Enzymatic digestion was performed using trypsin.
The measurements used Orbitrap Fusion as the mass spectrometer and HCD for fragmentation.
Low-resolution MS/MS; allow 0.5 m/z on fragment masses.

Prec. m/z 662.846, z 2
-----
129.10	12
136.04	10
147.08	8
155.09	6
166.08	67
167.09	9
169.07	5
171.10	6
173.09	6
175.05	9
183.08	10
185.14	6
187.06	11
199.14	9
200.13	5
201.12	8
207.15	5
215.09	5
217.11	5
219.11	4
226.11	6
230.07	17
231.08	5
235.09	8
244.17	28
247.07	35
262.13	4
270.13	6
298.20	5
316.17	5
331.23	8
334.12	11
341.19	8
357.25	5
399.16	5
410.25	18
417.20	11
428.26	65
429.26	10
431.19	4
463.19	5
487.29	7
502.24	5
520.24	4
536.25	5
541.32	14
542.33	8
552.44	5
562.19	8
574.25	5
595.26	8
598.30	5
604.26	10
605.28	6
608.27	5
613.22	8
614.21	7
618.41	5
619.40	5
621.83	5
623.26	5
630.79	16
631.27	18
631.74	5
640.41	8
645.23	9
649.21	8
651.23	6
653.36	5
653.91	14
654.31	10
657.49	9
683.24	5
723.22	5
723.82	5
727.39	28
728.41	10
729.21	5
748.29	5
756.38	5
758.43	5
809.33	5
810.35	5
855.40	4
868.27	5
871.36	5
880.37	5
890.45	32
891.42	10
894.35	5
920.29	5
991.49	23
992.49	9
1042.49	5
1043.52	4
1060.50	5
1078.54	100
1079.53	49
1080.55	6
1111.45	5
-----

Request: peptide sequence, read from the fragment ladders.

The uncharged mass of the precursor at m/z 662.846 (2+) is 1323.677 Da.

Here is the y series, read from the C-terminus and starting from water plus a proton (19.018):
y1 147.08: +128.06 = K/Q
y2 244.17: +97.09 = P
y3 331.23: +87.06 = S
y4 428.26: +97.03 = P
y5 541.32: +113.06 = L/I
y6 640.41: +99.09 = V
y7 727.39: +86.98 = S
y8 890.45: +163.06 = Y
y9 991.49: +101.04 = T
y10 1078.54: +87.05 = S
How far from the last y ion to MH+? 246.14 = maybe D + M, or F + V, or M(+15.99) + V; order not shown

Here is the b series, read from the N-terminus and starting from a proton (1.007):
b2 247.07: +246.06 = maybe D + M, or F + V, or M(+15.99) + V; order not shown
b3 334.12: +87.05 = S
b5 598.30: +264.18 = maybe T + Y; order not shown

These steps get as far as [246.06]STYSVLPSP(K/Q), leaving the gaps open. Leu and Ile weigh the same, so both are written L.

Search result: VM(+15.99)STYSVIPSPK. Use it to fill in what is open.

246.06 = VM(+15.99) (calculated 246.104)
Peptide mass: 1323.674 Da (calculated).

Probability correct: 99%
Peaks accounted for:
y1-H2O+ 129.10
Y immonium 136.04
y1+ 147.08
a2+ 219.11
y2-H2O+ 226.11
b2-NH3+ 230.07
y2+ 244.17
b2+ 247.07
b3-H2O+ 316.17
y3+ 331.23
b3+ 334.12
y4-H2O+ 410.25
b4-H2O+ 417.20
y4+ 428.26
y4+ iso1 429.26
y5+ 541.32
b5+ 598.30
y11-H2O++ 604.26
y6+ 640.41
parent-H2O++ 653.91
y7+ 727.39
y7+ iso1 728.41
a7+ 756.38
y8+ 890.45
y8+ iso1 891.42
y9+ 991.49
y9+ iso1 992.49
y10-H2O+ 1060.50
y10+ 1078.54
y10+ iso1 1079.53